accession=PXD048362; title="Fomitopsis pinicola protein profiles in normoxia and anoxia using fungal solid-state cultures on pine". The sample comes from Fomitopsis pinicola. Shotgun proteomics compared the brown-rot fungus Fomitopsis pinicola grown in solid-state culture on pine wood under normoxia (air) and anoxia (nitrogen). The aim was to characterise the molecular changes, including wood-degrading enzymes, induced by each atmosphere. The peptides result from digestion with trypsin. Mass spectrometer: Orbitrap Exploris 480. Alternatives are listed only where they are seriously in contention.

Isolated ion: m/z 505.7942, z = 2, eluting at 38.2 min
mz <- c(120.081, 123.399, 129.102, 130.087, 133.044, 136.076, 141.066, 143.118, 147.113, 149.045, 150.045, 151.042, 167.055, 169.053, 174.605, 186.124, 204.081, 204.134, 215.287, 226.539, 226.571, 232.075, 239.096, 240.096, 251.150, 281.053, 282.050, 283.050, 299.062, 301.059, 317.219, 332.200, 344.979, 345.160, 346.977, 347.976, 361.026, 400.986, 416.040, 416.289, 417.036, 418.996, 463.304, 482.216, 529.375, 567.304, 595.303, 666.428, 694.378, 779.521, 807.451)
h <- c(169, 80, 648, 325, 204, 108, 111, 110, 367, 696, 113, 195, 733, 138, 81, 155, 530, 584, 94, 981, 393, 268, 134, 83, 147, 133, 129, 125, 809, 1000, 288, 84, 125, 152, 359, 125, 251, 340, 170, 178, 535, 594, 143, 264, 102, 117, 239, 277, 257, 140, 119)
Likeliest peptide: C[Carbamidomethyl]ALHLVLGK (0.99)
Theoretical neutral mass: 1009.5743 Da
Cleavages seen: 7 of 8
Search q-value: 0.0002
Observed mass: 1009.574 Da
Stretches of unproven order: C1-A2
Labelled peaks: 129.102 y1-H2O, 130.087 y1-NH3, 133.044 a1, 147.113 y1, 186.124 y2-H2O, 204.081 a2, 204.134 y2, 232.075 b2, 317.219 y3, 345.160 b3, 416.289 y4, 463.304 int. LHLV, 482.216 b4, 529.375 y5, 595.303 b5, 666.428 y6, 694.378 b6, 779.521 y7, 807.451 b7